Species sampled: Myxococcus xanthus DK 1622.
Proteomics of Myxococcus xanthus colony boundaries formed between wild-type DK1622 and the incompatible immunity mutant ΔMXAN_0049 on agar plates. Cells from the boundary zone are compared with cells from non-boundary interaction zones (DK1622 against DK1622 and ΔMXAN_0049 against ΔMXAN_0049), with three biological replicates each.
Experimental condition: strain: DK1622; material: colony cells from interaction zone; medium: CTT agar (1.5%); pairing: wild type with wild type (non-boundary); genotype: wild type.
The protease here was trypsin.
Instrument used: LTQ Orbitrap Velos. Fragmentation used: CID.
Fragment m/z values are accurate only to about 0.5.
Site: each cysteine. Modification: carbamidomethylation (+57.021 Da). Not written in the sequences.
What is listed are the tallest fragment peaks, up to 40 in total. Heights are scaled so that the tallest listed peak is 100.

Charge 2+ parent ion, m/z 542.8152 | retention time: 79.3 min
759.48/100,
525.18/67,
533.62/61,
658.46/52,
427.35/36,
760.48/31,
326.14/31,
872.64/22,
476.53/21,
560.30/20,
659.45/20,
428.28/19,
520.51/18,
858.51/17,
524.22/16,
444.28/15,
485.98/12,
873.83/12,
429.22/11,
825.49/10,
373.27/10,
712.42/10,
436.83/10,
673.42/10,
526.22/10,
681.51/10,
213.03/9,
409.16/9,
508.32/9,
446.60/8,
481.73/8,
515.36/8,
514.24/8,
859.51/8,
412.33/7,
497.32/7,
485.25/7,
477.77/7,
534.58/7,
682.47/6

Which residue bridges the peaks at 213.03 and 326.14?
The separation is 113.11, consistent with leucine or isoleucine (L/I) at residue mass 113.08.

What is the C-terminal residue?
Lysine (K).

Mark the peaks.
{"y3": 373.27, "y4": 444.28, "y6": 658.46, "y7": 759.48, "y8": 872.64, "y8²⁺": 436.83, "y9²⁺": 485.25, "b2": 213.03, "b3": 326.14, "b4": 427.35, "b7": 712.42, "b8": 825.49, "y9-H2O²⁺": 476.53, "b4-H2O": 409.16, "b5-H2O": 524.22, "a5": 514.24, "precursor-H2O²⁺": 533.62, "y6 M+1": 659.45, "y7 M+1": 760.48, "y8 M+1": 873.83}

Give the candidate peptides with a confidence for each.
  DPLTDVALLK	99%